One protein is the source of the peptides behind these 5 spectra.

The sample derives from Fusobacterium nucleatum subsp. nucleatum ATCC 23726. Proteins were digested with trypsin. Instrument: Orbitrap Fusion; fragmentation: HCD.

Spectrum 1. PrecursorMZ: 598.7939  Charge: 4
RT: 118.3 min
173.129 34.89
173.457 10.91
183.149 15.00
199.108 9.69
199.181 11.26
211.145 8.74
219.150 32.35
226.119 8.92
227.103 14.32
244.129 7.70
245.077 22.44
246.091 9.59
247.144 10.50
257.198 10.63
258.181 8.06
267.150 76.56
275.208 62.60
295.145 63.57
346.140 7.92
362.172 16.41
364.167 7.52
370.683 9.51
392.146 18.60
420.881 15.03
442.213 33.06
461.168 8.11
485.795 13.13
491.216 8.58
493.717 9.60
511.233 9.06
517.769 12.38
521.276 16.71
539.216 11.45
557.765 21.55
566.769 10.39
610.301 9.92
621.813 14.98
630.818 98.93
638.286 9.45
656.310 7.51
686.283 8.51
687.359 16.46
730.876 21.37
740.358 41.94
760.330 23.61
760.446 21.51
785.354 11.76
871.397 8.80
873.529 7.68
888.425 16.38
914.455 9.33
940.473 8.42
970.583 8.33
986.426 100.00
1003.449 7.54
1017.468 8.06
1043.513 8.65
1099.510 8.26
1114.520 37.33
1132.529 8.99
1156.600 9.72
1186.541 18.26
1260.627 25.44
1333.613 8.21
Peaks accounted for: y2 at 275.208, y4 at 521.276, y8 2+ at 517.769, y10 at 1260.627, y10 2+ at 630.818, y10 3+ at 420.881, y11 2+ at 687.359, y12 2+ at 730.876, b2 at 295.145, b3 at 442.213, b5 at 656.310, b6 at 785.354, b9 at 1132.529, y2-H2O at 257.198, y2-NH3 at 258.181, y10-H2O 2+ at 621.813, b9-H2O at 1114.520, a2 at 267.150, LP-CO internal at 183.149, PE-CO internal at 199.108, LP internal at 211.145, FV-CO internal at 219.150, PE internal at 227.103, DK internal at 244.129, DE internal at 245.077, FV internal at 247.144, FVD internal at 362.172, DEF internal at 392.146, FVDE internal at 491.216, PELRED internal at 740.358
Interpretation: FFFVDEFSLPELREDMDKK (near certain)

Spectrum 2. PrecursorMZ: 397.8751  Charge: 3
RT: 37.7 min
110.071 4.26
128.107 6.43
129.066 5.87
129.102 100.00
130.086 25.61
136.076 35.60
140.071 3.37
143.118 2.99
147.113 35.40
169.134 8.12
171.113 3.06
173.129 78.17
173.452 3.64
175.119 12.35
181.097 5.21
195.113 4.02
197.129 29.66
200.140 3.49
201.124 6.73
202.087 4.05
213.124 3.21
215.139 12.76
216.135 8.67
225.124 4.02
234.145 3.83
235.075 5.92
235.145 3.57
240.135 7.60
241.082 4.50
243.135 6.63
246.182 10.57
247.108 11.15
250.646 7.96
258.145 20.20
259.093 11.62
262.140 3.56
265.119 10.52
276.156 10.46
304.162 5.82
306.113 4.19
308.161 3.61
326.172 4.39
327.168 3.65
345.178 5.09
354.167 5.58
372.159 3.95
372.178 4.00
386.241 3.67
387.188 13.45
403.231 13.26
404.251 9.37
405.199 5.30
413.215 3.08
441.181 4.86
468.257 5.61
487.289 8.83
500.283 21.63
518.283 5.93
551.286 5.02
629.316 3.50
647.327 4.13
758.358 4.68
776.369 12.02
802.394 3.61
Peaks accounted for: y1 at 147.113, y2 at 276.156, y3 at 405.199, y4 at 518.283, y5 at 647.327, y6 at 776.369, b2 at 201.124, y1-H2O at 129.102, y1-NH3 at 130.086, y2-H2O at 258.145, y3-H2O at 387.188, y5-H2O at 629.316, y6-H2O at 758.358, a2 at 173.129, SKE-H2O internal at 327.168, SKE internal at 345.178, EEI-H2O internal at 354.167, EEI internal at 372.178
Interpretation: SLSKEEIEEK (near certain)

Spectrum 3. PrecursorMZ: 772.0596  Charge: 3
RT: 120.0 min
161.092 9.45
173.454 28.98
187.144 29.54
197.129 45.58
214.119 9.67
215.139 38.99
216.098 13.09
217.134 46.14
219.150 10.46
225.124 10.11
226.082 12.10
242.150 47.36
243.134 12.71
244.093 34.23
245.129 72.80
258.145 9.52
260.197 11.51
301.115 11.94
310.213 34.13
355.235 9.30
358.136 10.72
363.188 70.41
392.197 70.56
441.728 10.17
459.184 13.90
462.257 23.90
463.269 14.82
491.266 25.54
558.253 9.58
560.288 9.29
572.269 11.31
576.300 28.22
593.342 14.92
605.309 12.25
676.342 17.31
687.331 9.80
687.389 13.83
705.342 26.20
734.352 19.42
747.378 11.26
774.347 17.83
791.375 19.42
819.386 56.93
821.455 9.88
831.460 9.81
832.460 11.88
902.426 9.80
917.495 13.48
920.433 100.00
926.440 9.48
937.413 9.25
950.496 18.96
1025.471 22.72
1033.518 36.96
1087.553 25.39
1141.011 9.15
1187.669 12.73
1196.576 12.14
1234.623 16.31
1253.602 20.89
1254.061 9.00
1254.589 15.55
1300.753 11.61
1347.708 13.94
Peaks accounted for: y3 at 363.188, y4 at 462.257, y5 at 576.300, y6 at 705.342, y7 at 819.386, y8 at 920.433, y9 at 1033.518, y10 at 1196.576, y11 at 1253.602, b2 at 215.139, y2-H2O at 258.145, y6-H2O at 687.331, y8-H2O at 902.426, b2-H2O at 197.129, b3-H2O at 310.213, a2 at 187.144, NEG internal at 301.115, NEN internal at 358.136, PFF internal at 392.197, TNEN internal at 459.184, PFFV internal at 491.266, PFFVN internal at 605.309, PFFVNE internal at 734.352
Interpretation: LTIPFFVNEGYLTNENVSEK (near certain)

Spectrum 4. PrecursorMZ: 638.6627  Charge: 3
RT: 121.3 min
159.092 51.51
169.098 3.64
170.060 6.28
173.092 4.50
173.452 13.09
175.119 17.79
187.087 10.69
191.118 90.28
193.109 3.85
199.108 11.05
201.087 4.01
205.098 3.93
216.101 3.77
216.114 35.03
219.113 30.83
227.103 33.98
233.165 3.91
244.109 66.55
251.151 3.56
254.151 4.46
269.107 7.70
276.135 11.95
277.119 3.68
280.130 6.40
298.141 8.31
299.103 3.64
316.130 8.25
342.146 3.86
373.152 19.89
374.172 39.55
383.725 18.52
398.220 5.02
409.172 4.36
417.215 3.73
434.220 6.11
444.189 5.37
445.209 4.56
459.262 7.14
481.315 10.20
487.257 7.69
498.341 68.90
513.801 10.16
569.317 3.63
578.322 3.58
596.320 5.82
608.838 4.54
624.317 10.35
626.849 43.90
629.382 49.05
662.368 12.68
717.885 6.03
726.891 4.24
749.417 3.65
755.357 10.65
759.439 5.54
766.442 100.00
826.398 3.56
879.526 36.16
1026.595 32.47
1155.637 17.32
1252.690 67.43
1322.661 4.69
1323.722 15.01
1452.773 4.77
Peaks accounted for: y1 at 175.119, y4 at 498.341, y5 at 629.382, y6 at 766.442, y6 2+ at 383.725, y7 at 879.526, y8 at 1026.595, y8 2+ at 513.801, y9 at 1155.637, y9 2+ at 578.322, y10 at 1252.690, y10 2+ at 626.849, y11 at 1323.722, y11 2+ at 662.368, y12 at 1452.773, y12 2+ at 726.891, b2 at 219.113, b3 at 276.135, y4-NH3 at 481.315, y6-NH3 at 749.417, y9-H2O 2+ at 569.317, y12-H2O 2+ at 717.885, a2 at 191.118, AP internal at 169.098, EA-CO internal at 173.092, PE-CO internal at 199.108, EA internal at 201.087, FG internal at 205.098, GW-CO internal at 216.114, PE internal at 227.103, GW internal at 244.109, IH internal at 251.151, HM internal at 269.107, EF internal at 277.119, EAP-H2O internal at 280.130, EAP internal at 298.141, WE internal at 316.130, GWE internal at 373.152, PEF internal at 374.172, FIH internal at 398.220, GWEA internal at 444.189, APEF internal at 445.209, PEFI internal at 487.257, PEFIH internal at 624.317, PEFIHM internal at 755.357, immonium W at 159.092
Interpretation: AFGWEAPEFIHMPLLR (near certain)

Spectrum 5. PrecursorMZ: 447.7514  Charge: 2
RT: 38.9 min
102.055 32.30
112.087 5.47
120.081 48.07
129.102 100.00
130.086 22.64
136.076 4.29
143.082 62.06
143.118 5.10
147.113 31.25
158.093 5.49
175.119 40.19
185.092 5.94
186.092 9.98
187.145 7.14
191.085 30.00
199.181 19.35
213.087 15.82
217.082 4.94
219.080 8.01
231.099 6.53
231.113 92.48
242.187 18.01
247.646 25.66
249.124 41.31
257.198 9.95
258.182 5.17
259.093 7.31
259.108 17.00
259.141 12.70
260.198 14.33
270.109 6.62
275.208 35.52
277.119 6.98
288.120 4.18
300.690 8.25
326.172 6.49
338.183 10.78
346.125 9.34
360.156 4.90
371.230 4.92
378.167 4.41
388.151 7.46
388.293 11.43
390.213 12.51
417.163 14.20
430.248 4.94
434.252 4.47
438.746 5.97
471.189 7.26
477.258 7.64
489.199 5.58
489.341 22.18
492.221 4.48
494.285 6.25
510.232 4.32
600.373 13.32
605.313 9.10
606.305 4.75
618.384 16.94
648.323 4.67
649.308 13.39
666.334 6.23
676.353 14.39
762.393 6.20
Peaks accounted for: y1 at 147.113, y2 at 275.208, y3 at 388.293, y4 at 489.341, y5 at 618.384, b2 at 277.119, y1-H2O at 129.102, y1-NH3 at 130.086, y2-H2O at 257.198, y2-NH3 at 258.182, y5-H2O at 600.373, y5-H2O 2+ at 300.690, b2-H2O at 259.108, b3-H2O at 388.151, b4-H2O at 489.199, a1 at 102.055, a2 at 249.124, a3 at 378.167, prec-H2O 2+ at 438.746, immonium F at 120.081
Interpretation: EFETLKK (near certain)

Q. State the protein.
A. Glutamate--tRNA ligase (gltX, Q8RDZ8).

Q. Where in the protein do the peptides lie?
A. SLSKEEIEEK (141-150), AFGWEAPEFIHMPLLR (235-250), LTIPFFVNEGYLTNENVSEK (342-361), EFETLKK (362-368), FFFVDEFSLPELREDMDKK (389-407).

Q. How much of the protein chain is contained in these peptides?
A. 14% of the sequence (72 out of 510 residues).